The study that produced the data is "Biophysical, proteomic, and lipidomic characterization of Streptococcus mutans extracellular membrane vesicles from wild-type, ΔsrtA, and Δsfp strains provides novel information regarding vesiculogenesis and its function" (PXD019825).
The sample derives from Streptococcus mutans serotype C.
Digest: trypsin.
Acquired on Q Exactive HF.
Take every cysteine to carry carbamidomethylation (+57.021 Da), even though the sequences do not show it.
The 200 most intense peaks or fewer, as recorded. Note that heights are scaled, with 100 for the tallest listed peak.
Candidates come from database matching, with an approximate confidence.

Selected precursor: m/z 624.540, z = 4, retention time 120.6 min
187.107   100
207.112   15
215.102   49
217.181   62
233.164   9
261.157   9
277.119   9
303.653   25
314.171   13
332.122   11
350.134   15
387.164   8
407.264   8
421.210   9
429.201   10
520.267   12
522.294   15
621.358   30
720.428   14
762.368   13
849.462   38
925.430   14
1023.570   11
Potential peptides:
1. DVVDVFEATTAYMQYNQTGTNK - 0.90
Calculated monoisotopic mass: 2494.1322 Da
Taxon: Streptococcus mutans
Order not fixed by the main ion series: D1-V2, V5-Q14, N16-Q17, T18-T20, N21-K22
Labelled peaks:
m/z 187.107: a2+
m/z 215.102: b2+
m/z 925.430: y8+
m/z 314.171: b3+
m/z 762.368: y7+
m/z 520.267: y5+
m/z 429.201: b4+
m/z 261.157: y2+
m/z 277.119: int. FE
Probably co-isolated: FSDVAGAEEEKQELIEVVDFLK, 4+, precursor 624.57. Ions: b3+ 350.134, y3+ 407.264, y4+ 522.294, y5+ 621.358, y6+ 720.428